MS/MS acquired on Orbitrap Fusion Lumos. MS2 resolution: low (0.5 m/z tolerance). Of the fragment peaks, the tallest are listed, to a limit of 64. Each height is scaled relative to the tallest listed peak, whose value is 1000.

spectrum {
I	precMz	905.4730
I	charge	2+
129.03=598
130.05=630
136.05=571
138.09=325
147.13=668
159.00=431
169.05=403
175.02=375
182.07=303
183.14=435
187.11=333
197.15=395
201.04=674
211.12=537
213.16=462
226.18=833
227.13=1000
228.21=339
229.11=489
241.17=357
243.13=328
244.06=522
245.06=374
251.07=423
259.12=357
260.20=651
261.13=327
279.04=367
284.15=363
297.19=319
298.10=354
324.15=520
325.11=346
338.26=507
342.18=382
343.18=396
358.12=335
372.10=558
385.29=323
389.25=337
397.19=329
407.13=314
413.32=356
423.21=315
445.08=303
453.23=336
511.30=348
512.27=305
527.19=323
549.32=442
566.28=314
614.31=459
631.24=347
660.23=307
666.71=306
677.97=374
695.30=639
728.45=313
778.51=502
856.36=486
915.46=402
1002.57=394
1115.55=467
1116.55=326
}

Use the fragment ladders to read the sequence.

Precursor (2+) at m/z 905.4730: neutral mass 1808.931 Da.

For the y series, read from the C-terminus and start from water plus a proton (19.018):
y1 147.13: +128.11 = K/Q
y2 260.20: +113.07 = L/I
y3 389.25: +129.05 = E
y5 631.24: +241.99 = a gap consistent with E + L/I, or K/Q + N
y6 778.51: +147.27 = F
y7 915.46: +136.95 = H
y8 1002.57: +87.11 = S
y9 1115.55: +112.98 = L/I
Subtract the last y ion from the whole peptide (MH+): 694.39 = a gap (residues unknown)

b ions read from the N-terminal end; the starting point is a proton (1.007):
b? 338.26: +337.25 = a gap (residues unknown)
b? 566.28: +228.02 = a gap consistent with D + L/I, or E + V, or M + P, or N + N
b? 695.30: +129.02 = E

Putting the steps together: [gap 337.25][gap 228.02]ELSHF[gap 241.99]EL(K/Q). This is not a full sequence. Read L as L or I.

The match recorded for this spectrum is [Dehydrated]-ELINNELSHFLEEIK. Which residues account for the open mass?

337.25 = [Dehydrated]-ELI (calculated 337.200)
228.02 = NN (calculated 228.086)
241.99 = LE (calculated 242.127)
The peptide's calculated mass is 1808.931 Da.

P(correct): 99%
Identified fragments: 147.13 y1, 197.15 a2, 260.20 y2, 338.26 b3, 389.25 y3, 566.28 b5, 631.24 y5, 695.30 b6, 778.51 y6, 915.46 y7, 1002.57 y8, 1115.55 y9, 1116.55 y9 M+1